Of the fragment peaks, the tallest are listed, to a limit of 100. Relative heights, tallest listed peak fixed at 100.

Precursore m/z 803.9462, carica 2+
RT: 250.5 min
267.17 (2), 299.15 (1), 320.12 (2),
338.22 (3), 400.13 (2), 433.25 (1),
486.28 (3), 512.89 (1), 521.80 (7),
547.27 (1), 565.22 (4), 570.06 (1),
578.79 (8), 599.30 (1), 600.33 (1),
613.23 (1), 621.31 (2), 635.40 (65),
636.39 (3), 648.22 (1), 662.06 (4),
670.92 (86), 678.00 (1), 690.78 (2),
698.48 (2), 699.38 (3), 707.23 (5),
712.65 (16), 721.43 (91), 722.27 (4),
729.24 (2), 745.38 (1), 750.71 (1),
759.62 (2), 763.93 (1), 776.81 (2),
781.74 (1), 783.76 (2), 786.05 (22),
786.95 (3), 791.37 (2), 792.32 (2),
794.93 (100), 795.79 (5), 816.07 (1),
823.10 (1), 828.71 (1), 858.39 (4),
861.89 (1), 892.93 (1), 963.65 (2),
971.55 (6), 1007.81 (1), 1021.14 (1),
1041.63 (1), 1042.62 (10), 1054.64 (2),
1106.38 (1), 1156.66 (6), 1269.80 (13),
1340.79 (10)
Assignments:
267.17 → y2
338.22 → y3
565.22 → y5
794.93 → prec-H2O++
858.39 → b6
971.55 → b7
1042.62 → b8
1156.66 → b9
1269.80 → b10
1340.79 → b11
Interpretation: [TMT6plex]-LGTVEELANLATF
Probability correct: 0.99
Alternatives: n/a
Formula: C70[13C]4H120N15[15N]O23; Theoretical neutral mass: 1605.8817 Da; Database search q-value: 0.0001; Source protein: 2,4-dienoyl-CoA reductase [(3E)-enoyl-CoA-producing], mitochondrial (Decr1, Q64591); Residues: 271-283; Organism: Rattus norvegicus; Measured neutral mass: 1605.878 Da; Stretches of unproven order: L1-E6, T12-F13

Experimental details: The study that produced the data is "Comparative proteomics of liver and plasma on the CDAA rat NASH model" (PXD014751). Sample source (organism): Rattus norvegicus. Peptides were generated by digestion with trypsin. Acquisition details: instrument Orbitrap Fusion Lumos, fragmentation CID. Expect fragment mass errors of up to 0.5 m/z.